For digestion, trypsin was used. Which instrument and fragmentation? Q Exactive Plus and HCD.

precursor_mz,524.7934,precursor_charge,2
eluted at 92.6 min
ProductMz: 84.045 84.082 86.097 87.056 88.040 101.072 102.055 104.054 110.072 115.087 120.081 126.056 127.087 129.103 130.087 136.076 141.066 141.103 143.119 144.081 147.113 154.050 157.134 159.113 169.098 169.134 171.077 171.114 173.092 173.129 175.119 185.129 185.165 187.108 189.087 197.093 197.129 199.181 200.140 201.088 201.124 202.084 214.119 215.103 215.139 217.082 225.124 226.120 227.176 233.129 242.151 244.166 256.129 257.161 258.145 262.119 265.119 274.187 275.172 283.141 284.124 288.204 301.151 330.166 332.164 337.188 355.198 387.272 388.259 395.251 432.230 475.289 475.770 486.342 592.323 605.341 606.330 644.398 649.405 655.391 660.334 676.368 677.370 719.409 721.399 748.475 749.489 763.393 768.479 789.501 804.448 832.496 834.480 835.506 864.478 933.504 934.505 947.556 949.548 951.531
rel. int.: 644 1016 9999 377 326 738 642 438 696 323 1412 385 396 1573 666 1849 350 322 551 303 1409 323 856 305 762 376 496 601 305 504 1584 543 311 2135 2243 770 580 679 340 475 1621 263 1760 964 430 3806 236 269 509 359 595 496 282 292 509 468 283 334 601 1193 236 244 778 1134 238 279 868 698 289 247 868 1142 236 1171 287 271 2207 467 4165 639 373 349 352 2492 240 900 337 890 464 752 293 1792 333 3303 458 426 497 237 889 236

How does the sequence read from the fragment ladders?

Precursor (2+) at m/z 524.7934: neutral mass 1047.572 Da.

Beginning at water plus a proton (19.018), read the y ions from the C-terminus:
y1 147.113: +128.095 = K
y2 275.172: +128.059 = Q
y3 388.259: +113.087 = L/I
y4 475.289: +87.030 = S
y5 606.330: +131.041 = M
y6 719.409: +113.079 = L/I
y7 832.496: +113.087 = L/I
Taking the last y ion from MH+ leaves 216.08 = possibly C + L/I, or D + T, or E + S

b-ion ladder, read starting at the N-terminus, from a single proton (1.007):
b2 217.082: +216.075 = possibly C + L/I, or D + T, or E + S
b3 330.166: +113.084 = L/I

These steps get as far as [216.075]LLMSLQK, leaving the gaps open. Read L as L or I.

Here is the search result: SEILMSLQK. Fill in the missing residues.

SE weighs 216.075, for the gap of 216.075.
Peptide mass: 1047.563 Da (calculated).

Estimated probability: 99%
What each peak is:
* 84.045 = Imm-E-H2O
* 84.082 = Imm-K-NH3
* 86.097 = Imm-L/I
* 101.072 = Imm-Q
* 102.055 = Imm-E
* 104.054 = Imm-M
* 129.103 = y1-H2O
* 130.087 = y1-NH3
* 147.113 = y1
* 189.087 = a2
* 217.082 = b2
* 257.161 = y2-H2O
* 258.145 = y2-NH3
* 275.172 = y2
* 330.166 = b3
* 332.164 = internal LMS
* 388.259 = y3
* 475.289 = y4
* 606.330 = y5
* 719.409 = y6
* 832.496 = y7